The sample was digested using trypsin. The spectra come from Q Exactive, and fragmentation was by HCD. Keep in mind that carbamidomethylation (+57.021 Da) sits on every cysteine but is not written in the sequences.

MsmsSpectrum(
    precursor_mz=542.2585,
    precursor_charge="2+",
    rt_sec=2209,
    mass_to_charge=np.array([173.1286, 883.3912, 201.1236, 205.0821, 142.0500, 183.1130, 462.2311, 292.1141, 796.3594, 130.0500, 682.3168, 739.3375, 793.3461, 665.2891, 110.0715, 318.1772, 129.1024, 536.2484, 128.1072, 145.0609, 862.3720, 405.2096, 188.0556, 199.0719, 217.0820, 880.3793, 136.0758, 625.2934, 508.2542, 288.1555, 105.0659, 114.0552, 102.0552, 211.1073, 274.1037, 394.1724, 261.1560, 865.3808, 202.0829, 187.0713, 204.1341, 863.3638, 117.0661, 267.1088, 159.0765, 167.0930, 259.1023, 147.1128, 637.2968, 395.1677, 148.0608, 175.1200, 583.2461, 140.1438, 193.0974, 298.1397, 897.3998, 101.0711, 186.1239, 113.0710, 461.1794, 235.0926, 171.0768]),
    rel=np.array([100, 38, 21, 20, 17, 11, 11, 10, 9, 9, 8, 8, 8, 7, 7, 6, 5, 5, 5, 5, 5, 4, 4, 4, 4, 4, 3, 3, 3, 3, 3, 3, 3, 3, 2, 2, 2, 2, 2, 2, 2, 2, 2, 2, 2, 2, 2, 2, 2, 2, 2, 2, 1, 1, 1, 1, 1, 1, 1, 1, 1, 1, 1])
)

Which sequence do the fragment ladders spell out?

Since the precursor at m/z 542.2585 has charge 2+, its neutral mass is 1082.502 Da.

The y ladder begins at 19.018 (water plus a proton) and is read from the C-terminus:
y1 147.1128: +128.0950 = K
y2 204.1341: +57.0213 = G
y3 261.1560: +57.0219 = G
y4 318.1772: +57.0212 = G
y5 405.2096: +87.0324 = S
y6 462.2311: +57.0215 = G
y7 625.2934: +163.0623 = Y
y8 682.3168: +57.0234 = G
y9 739.3375: +57.0207 = G
y10 796.3594: +57.0219 = G
y11 883.3912: +87.0318 = S
From the end of the y ladder to the whole peptide (MH+): 200.12 = a gap, perhaps L/I + S, or T + V

The b ladder begins at 1.007 (a proton) and is read from the N-terminus:
b2 201.1236: +200.1163 = a gap, perhaps L/I + S, or T + V
b3 288.1555: +87.0319 = S
b(n) 880.3793: +592.2238 = an unread stretch
Step from the last b ion to MH+ less water: 185.12 = a gap, perhaps G + K

Putting the steps together: [200.1163]SGGGYGSGGGK. This is not a full sequence.

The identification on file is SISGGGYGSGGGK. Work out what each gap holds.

200.1163 = SI (calculated 200.116)
Its calculated mass is 1082.499 Da, and the precursor gives 1082.502.

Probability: 99%
Peak annotations: 117.0661 internal SG-28, 129.1024 y1-18, 136.0758 Y immonium, 145.0609 internal SG, 147.1128 y1, 173.1286 a2, 183.1130 b2-18, 186.1239 y2-18, 201.1236 b2, 202.0829 internal SGG, 204.1341 y2, 259.1023 internal SGGG, 261.1560 y3, 288.1555 b3, 318.1772 y4, 405.2096 y5, 462.2311 y6, 625.2934 y7, 665.2891 y8-17, 682.3168 y8, 739.3375 y9, 796.3594 y10, 862.3720 b11-18, 865.3808 y11-18, 880.3793 b11, 883.3912 y11